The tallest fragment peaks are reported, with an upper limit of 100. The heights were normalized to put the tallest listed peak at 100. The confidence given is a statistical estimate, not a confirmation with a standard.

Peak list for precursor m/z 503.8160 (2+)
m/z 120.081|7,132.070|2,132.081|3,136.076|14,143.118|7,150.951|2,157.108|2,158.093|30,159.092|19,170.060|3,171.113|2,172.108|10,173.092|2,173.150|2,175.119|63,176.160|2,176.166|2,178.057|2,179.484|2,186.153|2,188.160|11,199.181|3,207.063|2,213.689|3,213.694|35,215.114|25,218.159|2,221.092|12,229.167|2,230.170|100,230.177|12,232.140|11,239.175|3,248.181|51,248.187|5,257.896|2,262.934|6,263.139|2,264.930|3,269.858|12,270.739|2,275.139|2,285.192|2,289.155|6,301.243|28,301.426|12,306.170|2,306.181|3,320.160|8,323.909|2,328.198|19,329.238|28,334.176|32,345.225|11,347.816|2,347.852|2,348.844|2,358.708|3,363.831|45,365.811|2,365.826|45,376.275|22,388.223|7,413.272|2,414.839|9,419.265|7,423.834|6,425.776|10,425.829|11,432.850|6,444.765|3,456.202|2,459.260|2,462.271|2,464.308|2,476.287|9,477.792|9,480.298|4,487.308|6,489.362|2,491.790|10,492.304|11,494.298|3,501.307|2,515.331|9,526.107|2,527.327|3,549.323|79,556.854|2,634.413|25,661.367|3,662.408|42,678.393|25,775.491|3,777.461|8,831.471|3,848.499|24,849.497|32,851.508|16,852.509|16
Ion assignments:
136.076  imm Y
157.108  y1-H2O
158.093  y1-NH3
175.119  y1
215.114  y2-NH3
230.170  intact tag
232.140  y2
301.243  a1
328.198  y3-NH3
329.238  b1
334.176  int(YGL)
345.225  y3
464.308  a2
492.304  b2
515.331  y5
549.323  b3
634.413  a4
661.367  y6-NH3
662.408  b4
678.393  y6
775.491  b5
Interpretation: [TMT6plex]-VYGLIGR
Match confidence: confident
PTMs: a TMT 6/10/11-plex tag on the N-terminus; Precursor mass error: +0.0 ppm; Matched intensity: 48%; Observed mass: 1005.617 Da; Order not fixed by the main ion series: none

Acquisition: The biological material was derived from Mus musculus. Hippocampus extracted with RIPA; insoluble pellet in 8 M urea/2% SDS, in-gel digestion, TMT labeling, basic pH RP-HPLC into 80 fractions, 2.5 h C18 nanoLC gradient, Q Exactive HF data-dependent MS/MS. Conditions of this sample: run type: fraction series; material: hippocampus; time: 12 months of age; extract: RIPA-insoluble fraction (8 M urea, 2% SDS); tmt mix: wild type and N40K transgenic; fraction: 28. Digestion was done with trypsin. Tandem mass spectra were obtained on Q Exactive HF by means of HCD fragmentation.